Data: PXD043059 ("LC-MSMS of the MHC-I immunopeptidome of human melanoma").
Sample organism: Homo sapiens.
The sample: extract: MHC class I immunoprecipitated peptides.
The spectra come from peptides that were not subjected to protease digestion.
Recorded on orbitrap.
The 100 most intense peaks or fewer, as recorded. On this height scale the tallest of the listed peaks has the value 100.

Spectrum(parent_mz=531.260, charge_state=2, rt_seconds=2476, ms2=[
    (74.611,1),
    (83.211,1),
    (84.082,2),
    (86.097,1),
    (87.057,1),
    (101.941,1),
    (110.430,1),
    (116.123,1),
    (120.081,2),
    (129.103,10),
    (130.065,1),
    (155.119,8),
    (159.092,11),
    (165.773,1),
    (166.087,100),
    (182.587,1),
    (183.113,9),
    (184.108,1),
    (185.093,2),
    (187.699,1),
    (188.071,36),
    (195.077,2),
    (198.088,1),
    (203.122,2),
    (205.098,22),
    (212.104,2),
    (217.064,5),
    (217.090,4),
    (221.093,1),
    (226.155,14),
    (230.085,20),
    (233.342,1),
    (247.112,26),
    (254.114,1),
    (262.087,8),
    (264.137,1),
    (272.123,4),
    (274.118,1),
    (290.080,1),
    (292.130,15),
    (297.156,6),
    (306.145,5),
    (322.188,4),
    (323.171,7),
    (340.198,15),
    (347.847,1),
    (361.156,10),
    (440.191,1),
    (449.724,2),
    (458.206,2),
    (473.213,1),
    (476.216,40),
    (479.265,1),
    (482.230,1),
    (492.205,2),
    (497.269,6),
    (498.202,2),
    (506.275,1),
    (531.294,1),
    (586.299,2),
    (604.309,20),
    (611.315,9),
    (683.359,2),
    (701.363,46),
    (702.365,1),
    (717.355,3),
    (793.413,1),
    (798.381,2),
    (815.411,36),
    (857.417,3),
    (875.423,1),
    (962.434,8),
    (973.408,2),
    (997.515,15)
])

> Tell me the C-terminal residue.
It is tryptophan (W).

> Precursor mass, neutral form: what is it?
1060.505 Da, i.e. (m/z − 1.00728) × 2.

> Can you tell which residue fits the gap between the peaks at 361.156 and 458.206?
Observed 97.050, residue mass 97.053, matched to proline (P).

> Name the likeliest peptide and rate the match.
VM[+15.9949]NPKPSSW
Estimated confidence: almost certain

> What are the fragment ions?
84.082 [imm. K-17] | 87.057 [imm. N] | 159.092 [imm. W] | 183.113 [b2-64] | 184.108 [int NP-28] | 185.093 [int PS] | 205.098 [y1] | 212.104 [int NP] | 226.155 [int PK] | 247.112 [b2] | 254.114 [int PSS-18] | 262.087 [int M[+15.9949]N] | 272.123 [int PSS] | 274.118 [y2-18] | 292.130 [y2] | 297.156 [b3-64] | 340.198 [int NPK] | 361.156 [b3] | 440.191 [b4-18] | 458.206 [b4] | 473.213 [y8-17^2] | 476.216 [y4] | 497.269 [int PKPSS] | 586.299 [b5] | 604.309 [y5] | 683.359 [b6] | 701.363 [y6] | 702.365 [y6 isotope] | 798.381 [y7-17] | 815.411 [y7] | 857.417 [b8] | 962.434 [y8]